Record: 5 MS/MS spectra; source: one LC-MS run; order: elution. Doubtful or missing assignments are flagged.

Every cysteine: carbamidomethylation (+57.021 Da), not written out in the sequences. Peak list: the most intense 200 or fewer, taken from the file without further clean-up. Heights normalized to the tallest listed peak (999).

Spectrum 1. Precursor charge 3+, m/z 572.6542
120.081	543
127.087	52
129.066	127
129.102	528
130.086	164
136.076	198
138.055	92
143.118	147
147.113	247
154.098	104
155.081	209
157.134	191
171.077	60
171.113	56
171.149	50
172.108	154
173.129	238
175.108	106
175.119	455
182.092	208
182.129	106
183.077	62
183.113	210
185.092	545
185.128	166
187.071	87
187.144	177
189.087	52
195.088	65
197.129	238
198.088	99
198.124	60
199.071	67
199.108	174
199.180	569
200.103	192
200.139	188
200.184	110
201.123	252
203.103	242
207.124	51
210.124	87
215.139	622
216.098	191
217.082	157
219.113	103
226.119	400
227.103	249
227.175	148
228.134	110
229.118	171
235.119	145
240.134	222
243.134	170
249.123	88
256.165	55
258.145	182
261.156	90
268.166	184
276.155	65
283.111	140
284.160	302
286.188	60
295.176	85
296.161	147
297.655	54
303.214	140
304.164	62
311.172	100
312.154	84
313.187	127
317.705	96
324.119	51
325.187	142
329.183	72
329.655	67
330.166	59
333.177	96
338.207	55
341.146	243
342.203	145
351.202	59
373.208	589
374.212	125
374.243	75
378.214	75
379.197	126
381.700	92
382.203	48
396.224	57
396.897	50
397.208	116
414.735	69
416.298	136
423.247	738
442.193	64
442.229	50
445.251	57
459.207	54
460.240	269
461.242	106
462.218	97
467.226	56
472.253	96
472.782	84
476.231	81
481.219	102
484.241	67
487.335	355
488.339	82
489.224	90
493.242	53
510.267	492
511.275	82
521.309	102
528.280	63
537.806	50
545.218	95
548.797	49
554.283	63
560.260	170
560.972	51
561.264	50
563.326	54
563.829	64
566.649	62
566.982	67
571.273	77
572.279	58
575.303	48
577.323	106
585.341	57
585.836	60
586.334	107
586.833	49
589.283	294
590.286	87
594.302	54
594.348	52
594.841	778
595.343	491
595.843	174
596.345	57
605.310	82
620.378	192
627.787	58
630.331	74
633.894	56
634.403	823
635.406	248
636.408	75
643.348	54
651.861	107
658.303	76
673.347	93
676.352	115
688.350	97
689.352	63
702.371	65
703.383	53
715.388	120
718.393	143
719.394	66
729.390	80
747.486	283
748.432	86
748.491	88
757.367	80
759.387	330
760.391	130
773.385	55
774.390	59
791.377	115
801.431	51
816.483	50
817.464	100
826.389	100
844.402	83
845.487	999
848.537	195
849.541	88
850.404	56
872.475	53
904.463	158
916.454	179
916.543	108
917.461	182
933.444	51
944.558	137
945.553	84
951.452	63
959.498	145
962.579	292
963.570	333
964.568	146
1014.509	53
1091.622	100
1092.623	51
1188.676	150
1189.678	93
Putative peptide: QAITNPQ(deam)NTLFAIKR (prob. 55%); alternatively QAITNPQN(deam)TLFAIKR (prob. 40%)
The doubt is over which residue is modified.
Protein's organism: Aliivibrio salmonicida
Identified fragments for the leading candidate: 175.119 = y1, 303.214 = y2, 416.298 = y3, 487.335 = y4, 634.403 = y5, 317.705 = y5(2+), 747.486 = y6, 848.537 = y7, 962.579 = y8, 1091.622 = y9, 1188.676 = y10, 594.841 = y10(2+), 651.861 = y11(2+), 200.103 = b2, 313.187 = b3, 528.280 = b5, 286.188 = y2-17, 200.139 = y3-17(2+), 537.806 = y9-17(2+), 585.836 = y10-18(2+), 643.348 = y11-17(2+), 182.092 = b2-18, 183.077 = b2-17, 295.176 = b3-18, 296.161 = b3-17, 396.224 = b4-18, 397.208 = b4-17, 510.267 = b5-18, 850.404 = b8-18, 951.452 = b9-18, 172.108 = a2, 566.649 = precursor-18(3+), 311.172 = ITN-18 internal, 329.183 = ITN internal, 341.146 = NPQ(deam) internal, 442.193 = TNPQ(deam) internal, 120.081 = immonium F, 488.339 = y4 isotope, 511.275 = b5-18 isotope, 566.982 = precursor-18(3+) isotope, 595.343 = y10(2+) isotope, 595.843 = y10(2+) 2nd isotope, 596.345 = y10(2+) 3rd isotope, 635.406 = y5 isotope, 636.408 = y5 2nd isotope, 748.491 = y6 isotope, 849.541 = y7 isotope, 1092.623 = y9 isotope, 1189.678 = y10 isotope

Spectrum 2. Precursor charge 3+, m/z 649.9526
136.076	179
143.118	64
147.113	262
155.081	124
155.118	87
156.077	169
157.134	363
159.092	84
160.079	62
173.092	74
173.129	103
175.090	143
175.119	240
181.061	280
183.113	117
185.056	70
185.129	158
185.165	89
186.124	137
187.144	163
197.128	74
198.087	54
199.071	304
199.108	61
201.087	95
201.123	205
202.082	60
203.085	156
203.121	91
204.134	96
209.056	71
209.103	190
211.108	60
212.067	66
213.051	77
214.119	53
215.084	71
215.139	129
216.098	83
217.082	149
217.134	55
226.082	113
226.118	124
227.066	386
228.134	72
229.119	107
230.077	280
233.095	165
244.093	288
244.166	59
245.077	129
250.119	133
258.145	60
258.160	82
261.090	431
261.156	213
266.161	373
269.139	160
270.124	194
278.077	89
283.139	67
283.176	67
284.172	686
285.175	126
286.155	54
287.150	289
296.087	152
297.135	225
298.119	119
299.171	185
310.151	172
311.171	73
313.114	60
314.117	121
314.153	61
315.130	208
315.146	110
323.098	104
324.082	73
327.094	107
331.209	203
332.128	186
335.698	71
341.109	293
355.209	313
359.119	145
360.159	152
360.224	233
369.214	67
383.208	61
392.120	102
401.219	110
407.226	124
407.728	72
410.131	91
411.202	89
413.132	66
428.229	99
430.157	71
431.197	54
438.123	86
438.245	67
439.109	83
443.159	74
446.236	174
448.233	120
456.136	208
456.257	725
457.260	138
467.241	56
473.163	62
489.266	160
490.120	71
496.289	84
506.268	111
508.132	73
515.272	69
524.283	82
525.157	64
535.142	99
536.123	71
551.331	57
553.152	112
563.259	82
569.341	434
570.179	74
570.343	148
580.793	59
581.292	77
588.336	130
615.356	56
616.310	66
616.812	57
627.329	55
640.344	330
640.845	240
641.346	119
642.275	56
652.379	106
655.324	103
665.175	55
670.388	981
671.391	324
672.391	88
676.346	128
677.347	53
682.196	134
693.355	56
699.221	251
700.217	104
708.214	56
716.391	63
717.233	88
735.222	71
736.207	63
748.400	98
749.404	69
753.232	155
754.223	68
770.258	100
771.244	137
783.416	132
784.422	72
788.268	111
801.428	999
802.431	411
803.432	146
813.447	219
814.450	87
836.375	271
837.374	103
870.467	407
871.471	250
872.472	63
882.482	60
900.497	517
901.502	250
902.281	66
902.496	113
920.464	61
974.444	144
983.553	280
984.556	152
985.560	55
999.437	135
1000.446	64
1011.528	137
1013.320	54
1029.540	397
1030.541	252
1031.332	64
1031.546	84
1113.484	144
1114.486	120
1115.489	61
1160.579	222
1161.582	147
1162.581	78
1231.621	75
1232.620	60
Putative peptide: EDNDNEAMEVMTITAHK (prob. 99%)
PTMs: none; Elemental formula: C78H126N22O32S2; Protein's organism: Aliivibrio salmonicida; Termini: one end was not made by the enzyme
Identified fragments: 147.113 = y1, 284.172 = y2, 355.209 = y3, 456.257 = y4, 569.341 = y5, 670.388 = y6, 335.698 = y6(2+), 801.428 = y7, 401.219 = y7(2+), 900.497 = y8, 1029.540 = y9, 515.272 = y9(2+), 1160.579 = y10, 580.793 = y10(2+), 1231.621 = y11, 616.310 = y11(2+), 245.077 = b2, 359.119 = b3, 717.233 = b6, 788.268 = b7, 266.161 = y2-18, 438.245 = y4-18, 551.331 = y5-18, 652.379 = y6-18, 783.416 = y7-18, 882.482 = y8-18, 1011.528 = y9-18, 506.268 = y9-18(2+), 227.066 = b2-18, 341.109 = b3-18, 456.136 = b4-18, 570.179 = b5-18, 699.221 = b6-18, 770.258 = b7-18, 771.244 = b7-17, 902.281 = b8-17, 1031.332 = b9-17, 217.082 = a2, 310.151 = TAH internal, 314.117 = EAM-18 internal, 315.130 = NEA internal, 332.128 = EAM internal, 360.159 = MEV internal, 430.157 = DNEA internal, 431.197 = AMEV internal, 473.163 = NDNE internal, 285.175 = y2 isotope, 457.260 = y4 isotope, 570.343 = y5 isotope, 581.292 = y10(2+) isotope, 616.812 = y11(2+) isotope, 671.391 = y6 isotope, 672.391 = y6 2nd isotope, 784.422 = y7-18 isotope, 802.431 = y7 isotope, 803.432 = y7 2nd isotope, 901.502 = y8 isotope, 1030.541 = y9 isotope, 1031.546 = y9 2nd isotope, 1161.582 = y10 isotope, 1162.581 = y10 2nd isotope, 1232.620 = y11 isotope

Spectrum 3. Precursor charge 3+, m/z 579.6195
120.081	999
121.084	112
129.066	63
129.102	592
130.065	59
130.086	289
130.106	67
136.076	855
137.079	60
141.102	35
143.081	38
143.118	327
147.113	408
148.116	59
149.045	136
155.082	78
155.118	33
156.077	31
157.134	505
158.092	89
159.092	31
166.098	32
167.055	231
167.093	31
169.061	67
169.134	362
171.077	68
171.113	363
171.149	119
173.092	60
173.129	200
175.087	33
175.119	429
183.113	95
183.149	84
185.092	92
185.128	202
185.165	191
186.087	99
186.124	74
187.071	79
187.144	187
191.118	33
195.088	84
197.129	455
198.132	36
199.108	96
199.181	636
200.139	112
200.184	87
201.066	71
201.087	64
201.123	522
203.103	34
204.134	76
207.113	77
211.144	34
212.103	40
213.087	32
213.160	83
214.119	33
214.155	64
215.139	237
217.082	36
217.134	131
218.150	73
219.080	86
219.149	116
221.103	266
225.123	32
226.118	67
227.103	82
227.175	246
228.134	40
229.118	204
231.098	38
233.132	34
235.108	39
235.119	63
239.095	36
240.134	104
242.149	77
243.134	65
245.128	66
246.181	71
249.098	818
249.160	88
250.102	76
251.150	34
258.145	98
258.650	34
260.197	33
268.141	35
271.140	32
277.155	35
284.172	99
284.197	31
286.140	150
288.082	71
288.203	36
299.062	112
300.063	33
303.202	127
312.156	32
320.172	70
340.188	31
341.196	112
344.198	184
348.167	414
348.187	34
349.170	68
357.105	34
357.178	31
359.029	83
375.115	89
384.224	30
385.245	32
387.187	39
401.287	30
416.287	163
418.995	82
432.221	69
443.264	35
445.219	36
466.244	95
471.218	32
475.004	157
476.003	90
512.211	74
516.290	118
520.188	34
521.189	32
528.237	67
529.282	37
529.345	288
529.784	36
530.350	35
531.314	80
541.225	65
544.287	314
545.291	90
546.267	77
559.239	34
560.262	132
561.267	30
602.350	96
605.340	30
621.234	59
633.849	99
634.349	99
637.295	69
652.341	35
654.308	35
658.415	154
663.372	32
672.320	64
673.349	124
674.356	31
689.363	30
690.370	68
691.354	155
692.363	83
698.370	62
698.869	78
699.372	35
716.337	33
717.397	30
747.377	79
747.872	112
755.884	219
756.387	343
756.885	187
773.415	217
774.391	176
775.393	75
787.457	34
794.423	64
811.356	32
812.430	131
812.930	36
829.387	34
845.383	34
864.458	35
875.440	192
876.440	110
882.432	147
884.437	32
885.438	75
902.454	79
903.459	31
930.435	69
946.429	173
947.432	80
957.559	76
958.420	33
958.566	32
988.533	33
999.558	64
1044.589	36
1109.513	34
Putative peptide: ALSN(deam)GDLYEGNADLGVK (prob. 75%); alternatively ALSNGDLYEGNADLGVK picked at isotope +1 (prob. 15%)
The extra dalton could be deamidation or an isotope peak.
Protein's organism: Aliivibrio salmonicida
Identified fragments for the leading candidate: 147.113 = y1, 246.181 = y2, 303.202 = y3, 416.287 = y4, 531.314 = y5, 602.350 = y6, 773.415 = y8, 902.454 = y9, 185.128 = b2, 387.187 = b4, 559.239 = b6, 672.320 = b7, 129.102 = y1-18, 130.086 = y1-17, 756.387 = y8-17, 885.438 = y9-17, 541.225 = b6-18, 654.308 = b7-18, 157.134 = a2, 136.076 = immonium Y, 130.106 = y1-18 isotope, 137.079 = immonium Y isotope, 148.116 = y1 isotope, 903.459 = y9 isotope

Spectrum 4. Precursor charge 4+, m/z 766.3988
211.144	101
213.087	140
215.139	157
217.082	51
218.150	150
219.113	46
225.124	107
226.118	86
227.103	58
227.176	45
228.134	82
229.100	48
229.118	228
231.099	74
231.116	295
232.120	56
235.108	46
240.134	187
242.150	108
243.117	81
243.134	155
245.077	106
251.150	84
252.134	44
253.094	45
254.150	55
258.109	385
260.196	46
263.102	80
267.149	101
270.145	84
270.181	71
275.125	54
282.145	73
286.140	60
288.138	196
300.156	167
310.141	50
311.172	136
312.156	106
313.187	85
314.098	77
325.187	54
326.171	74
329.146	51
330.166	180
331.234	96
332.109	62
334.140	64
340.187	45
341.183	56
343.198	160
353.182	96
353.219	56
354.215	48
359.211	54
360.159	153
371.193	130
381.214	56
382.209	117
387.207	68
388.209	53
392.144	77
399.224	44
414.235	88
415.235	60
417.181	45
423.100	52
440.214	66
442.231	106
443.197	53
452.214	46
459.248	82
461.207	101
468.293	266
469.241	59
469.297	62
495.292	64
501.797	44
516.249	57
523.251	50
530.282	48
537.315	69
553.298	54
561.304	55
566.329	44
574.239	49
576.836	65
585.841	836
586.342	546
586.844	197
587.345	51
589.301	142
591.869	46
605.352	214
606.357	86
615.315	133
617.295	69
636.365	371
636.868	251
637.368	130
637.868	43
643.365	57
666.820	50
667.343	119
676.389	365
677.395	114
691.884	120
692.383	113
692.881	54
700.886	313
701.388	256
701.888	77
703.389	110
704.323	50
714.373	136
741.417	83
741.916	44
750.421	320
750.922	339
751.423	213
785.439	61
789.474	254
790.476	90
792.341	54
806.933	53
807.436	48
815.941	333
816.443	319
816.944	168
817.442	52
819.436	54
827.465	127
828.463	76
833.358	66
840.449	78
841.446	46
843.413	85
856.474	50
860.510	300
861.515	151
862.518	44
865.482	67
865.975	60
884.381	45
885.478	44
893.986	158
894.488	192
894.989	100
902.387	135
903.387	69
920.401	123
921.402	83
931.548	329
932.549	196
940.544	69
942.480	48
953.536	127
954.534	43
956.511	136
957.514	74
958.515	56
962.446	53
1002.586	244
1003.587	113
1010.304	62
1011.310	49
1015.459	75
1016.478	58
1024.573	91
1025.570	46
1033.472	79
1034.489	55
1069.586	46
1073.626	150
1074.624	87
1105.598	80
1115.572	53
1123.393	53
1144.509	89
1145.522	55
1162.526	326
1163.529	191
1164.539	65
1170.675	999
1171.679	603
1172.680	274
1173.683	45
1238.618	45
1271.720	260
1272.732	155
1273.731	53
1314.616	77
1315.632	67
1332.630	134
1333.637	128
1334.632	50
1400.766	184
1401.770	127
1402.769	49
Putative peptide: AEGLAFDESIEIGVMVETPAAAAIAHHLAK picked at isotope +1 (prob. 99%)
PTMs: none; Elemental formula: C136H217N35O43S; Protein's organism: Aliivibrio salmonicida
Identified fragments: 218.150 = y2, 331.234 = y3, 468.293 = y4, 605.352 = y5, 676.389 = y6, 789.474 = y7, 860.510 = y8, 931.548 = y9, 1002.586 = y10, 501.797 = y10(2+), 1073.626 = y11, 537.315 = y11(2+), 1170.675 = y12, 585.841 = y12(2+), 1271.720 = y13, 636.365 = y13(2+), 1400.766 = y14, 700.886 = y14(2+), 750.421 = y15(2+), 815.941 = y16(2+), 865.482 = y17(2+), 893.986 = y18(2+), 258.109 = b3, 371.193 = b4, 442.231 = b5, 589.301 = b6, 704.323 = b7, 920.401 = b9, 1162.526 = b11, 1332.630 = b13, 691.884 = y14-18(2+), 741.417 = y15-18(2+), 806.933 = y16-18(2+), 856.474 = y17-18(2+), 885.478 = y18-17(2+), 353.182 = b4-18, 902.387 = b9-18, 1144.509 = b11-18, 1314.616 = b13-18, 343.198 = a4, 414.235 = a5, 561.304 = a6, 213.087 = ET-18 internal, 215.139 = IE-28 internal, 217.082 = ES internal, 219.113 = AF internal, 225.124 = IE-18 internal, 229.118 = VE internal, 231.099 = ET internal, 231.116 = VM internal, 235.108 = FD-28 internal, 240.134 = PAA internal, 242.150 = GLA internal, 243.134 = IE internal, 245.077 = DE internal, 251.150 = HL internal, 252.134 = TPA-18 internal, 263.102 = FD internal, 270.145 = TPA internal, 270.181 = IGV internal, 275.125 = HH internal, 282.145 = EGL-18 internal, 288.138 = GVM internal, 300.156 = EGL internal, 311.172 = PAAA internal, 312.156 = ESI-18 internal, 314.098 = DES-18 internal, 330.166 = ESI internal, 332.109 = DES internal, 334.140 = AFD internal, 341.183 = TPAA internal, 360.159 = MVE internal, 382.209 = PAAAA internal, 387.207 = GVMV internal, 388.209 = HHL internal, 392.144 = FDE internal, 399.224 = EIGV internal, 459.248 = IAHH internal, 461.207 = MVET internal, 495.292 = PAAAAI internal, 232.120 = VM internal isotope, 469.297 = y4 isotope, 586.342 = y12(2+) isotope, 586.844 = y12(2+) 2nd isotope, 587.345 = y12(2+) 3rd isotope, 606.357 = y5 isotope, 636.868 = y13(2+) isotope, 637.368 = y13(2+) 2nd isotope, 637.868 = y13(2+) 3rd isotope, 677.395 = y6 isotope, 692.383 = y14-18(2+) isotope, 692.881 = y14-18(2+) 2nd isotope, 701.388 = y14(2+) isotope, 701.888 = y14(2+) 2nd isotope, 741.916 = y15-18(2+) isotope, 750.922 = y15(2+) isotope, 751.423 = y15(2+) 2nd isotope, 790.476 = y7 isotope, 807.436 = y16-18(2+) isotope, 816.443 = y16(2+) isotope, 816.944 = y16(2+) 2nd isotope, 817.442 = y16(2+) 3rd isotope, 861.515 = y8 isotope, 862.518 = y8 2nd isotope, 894.488 = y18(2+) isotope, 894.989 = y18(2+) 2nd isotope, 903.387 = b9-18 isotope, 921.402 = b9 isotope, 932.549 = y9 isotope, 1003.587 = y10 isotope, 1074.624 = y11 isotope, 1163.529 = b11 isotope, 1164.539 = b11 2nd isotope, 1171.679 = y12 isotope, 1172.680 = y12 2nd isotope, 1173.683 = y12 3rd isotope, 1272.732 = y13 isotope, 1273.731 = y13 2nd isotope, 1333.637 = b13 isotope, 1334.632 = b13 2nd isotope, 1401.770 = y14 isotope, 1402.769 = y14 2nd isotope

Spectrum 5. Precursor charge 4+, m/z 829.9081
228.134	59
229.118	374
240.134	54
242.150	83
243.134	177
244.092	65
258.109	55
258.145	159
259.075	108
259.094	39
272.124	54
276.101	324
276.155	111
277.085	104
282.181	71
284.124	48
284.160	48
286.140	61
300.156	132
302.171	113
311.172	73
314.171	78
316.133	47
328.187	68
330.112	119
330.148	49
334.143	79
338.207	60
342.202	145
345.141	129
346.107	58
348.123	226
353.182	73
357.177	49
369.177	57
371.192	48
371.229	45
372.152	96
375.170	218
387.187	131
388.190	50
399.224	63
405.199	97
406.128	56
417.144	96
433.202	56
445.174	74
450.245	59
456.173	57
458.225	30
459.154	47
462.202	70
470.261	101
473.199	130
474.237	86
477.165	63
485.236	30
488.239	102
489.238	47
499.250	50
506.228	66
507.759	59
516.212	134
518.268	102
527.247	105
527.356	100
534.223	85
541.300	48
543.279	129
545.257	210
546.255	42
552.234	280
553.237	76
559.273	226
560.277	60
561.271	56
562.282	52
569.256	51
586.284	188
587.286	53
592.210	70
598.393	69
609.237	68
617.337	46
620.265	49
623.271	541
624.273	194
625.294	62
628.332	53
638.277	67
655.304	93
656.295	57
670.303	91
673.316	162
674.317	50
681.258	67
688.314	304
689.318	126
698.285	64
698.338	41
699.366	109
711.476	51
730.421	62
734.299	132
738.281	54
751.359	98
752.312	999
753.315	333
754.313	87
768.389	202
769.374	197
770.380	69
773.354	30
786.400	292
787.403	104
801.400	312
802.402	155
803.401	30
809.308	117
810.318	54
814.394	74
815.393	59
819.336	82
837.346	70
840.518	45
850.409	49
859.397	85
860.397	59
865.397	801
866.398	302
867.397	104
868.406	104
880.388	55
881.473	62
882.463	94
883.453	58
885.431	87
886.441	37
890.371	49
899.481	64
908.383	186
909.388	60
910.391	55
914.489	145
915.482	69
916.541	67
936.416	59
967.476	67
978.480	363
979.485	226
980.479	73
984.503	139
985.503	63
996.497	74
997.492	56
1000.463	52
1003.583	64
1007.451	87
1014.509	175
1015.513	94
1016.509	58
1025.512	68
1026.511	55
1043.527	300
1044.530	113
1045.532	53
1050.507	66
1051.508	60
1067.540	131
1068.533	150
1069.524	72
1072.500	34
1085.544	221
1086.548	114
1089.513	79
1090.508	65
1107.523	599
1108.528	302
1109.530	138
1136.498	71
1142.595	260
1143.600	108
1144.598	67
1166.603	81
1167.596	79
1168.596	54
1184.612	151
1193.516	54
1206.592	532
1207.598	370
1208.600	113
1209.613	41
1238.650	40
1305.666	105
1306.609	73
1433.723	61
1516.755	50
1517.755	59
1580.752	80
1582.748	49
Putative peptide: AWWTFKVMGFDN(deam)VYVLDGGLPQWIEEGR picked at isotope +2 (prob. 40%); alternatively AWWTFKVMGFDNVYVLDGGLPQWIEEGR picked at isotope +3 (prob. 5%)
The extra dalton could be deamidation or an isotope peak.
Identified fragments for the leading candidate: 1014.509 = y8, 507.759 = y8(2+), 1184.612 = y10, 545.257 = b4, 1050.507 = b8, 1107.523 = b9, 473.199 = y4-17, 586.284 = y5-17, 996.497 = y8-18, 499.250 = y8-17(2+), 1166.603 = y10-18, 527.247 = b4-18, 1089.513 = b9-18, 865.397 = b14-17(2+), 546.255 = b4 isotope, 587.286 = y5-17 isotope, 997.492 = y8-18 isotope, 1015.513 = y8 isotope, 1016.509 = y8 2nd isotope, 1051.508 = b8 isotope, 1090.508 = b9-18 isotope, 1108.528 = b9 isotope, 1109.530 = b9 2nd isotope, 1167.596 = y10-18 isotope, 1168.596 = y10-18 2nd isotope

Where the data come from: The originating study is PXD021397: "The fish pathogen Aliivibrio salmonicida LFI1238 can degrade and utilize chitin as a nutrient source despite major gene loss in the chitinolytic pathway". This sample is of Aliivibrio salmonicida LFI1238 origin. Experimental condition: strain: LFI1238; medium: minimal medium with 1% beta-chitin as sole carbon source; time: mid-exponential phase. The digestion used trypsin. MS/MS on Q Exactive, fragmentation by HCD.